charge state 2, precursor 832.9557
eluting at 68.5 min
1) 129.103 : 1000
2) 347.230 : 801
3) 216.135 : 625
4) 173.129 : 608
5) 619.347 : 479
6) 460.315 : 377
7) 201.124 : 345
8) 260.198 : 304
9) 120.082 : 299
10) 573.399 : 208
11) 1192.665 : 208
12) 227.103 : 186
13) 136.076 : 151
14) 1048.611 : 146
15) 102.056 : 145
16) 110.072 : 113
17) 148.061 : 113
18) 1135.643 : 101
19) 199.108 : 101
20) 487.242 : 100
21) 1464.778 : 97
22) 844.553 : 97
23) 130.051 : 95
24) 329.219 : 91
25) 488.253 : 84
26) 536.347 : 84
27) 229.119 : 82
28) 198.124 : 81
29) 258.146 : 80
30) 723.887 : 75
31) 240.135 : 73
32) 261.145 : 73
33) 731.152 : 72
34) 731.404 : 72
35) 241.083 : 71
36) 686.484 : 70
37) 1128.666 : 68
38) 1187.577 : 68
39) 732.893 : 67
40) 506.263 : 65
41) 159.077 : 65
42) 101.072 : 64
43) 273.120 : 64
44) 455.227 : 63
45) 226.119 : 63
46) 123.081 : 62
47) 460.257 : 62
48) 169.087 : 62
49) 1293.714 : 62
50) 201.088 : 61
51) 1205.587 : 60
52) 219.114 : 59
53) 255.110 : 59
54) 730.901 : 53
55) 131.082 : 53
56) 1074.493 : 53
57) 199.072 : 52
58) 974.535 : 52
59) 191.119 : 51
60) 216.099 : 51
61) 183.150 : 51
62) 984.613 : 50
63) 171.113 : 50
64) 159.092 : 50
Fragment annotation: 347.23 (y_3); 216.14 (internal-SK); 173.13 (a_2); 460.32 (y_4); 201.12 (b_2); 260.20 (y_2); 573.40 (y_5); 1192.67 (y_12); 1048.61 (y_10); 1135.64 (y_11); 1464.78 (y_16); 844.55 (y_8); 329.22 (y_3-H2O); 198.12 (internal-SK-H2O); 258.15 (b_3); 723.89 (y_16-H2O++); 240.14 (b_3-H2O); 686.48 (y_6); 1128.67 (y_12-CH4SO); 1187.58 (b_14-H2O); 732.89 (y_16++); 159.08 (internal-GT); 273.12 (internal-GGGT); 455.23 (b_6-H2O); 1293.71 (y_13); 1205.59 (b_14); 131.08 (internal-GT-CO); 1074.49 (b_13-H2O); 216.10 (internal-GGT); 984.61 (y_10-CH4SO); 171.11 (internal-LG)
Sequence: SLGGGTGSGM[+15.9949]GTLLISKI
ID confidence: 99%
Theoretical neutral mass: 1663.8815 Da; Precursor mass error: +9.2 ppm; Intensity explained: 55%; Measured neutral mass: 1663.897 Da; Stretches of unproven order: S1-L2, G9-M10, G11-T12, K17-I18

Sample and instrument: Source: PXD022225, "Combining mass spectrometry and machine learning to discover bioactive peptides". The sample is from Mus musculus. The sample: material: brain; strain: C57BL/KS; genotype: Lepr db/+; health: lean control; time: age 15 weeks. Data were acquired on peptides that had not been treated with a protease. Fragmentation used: HCD.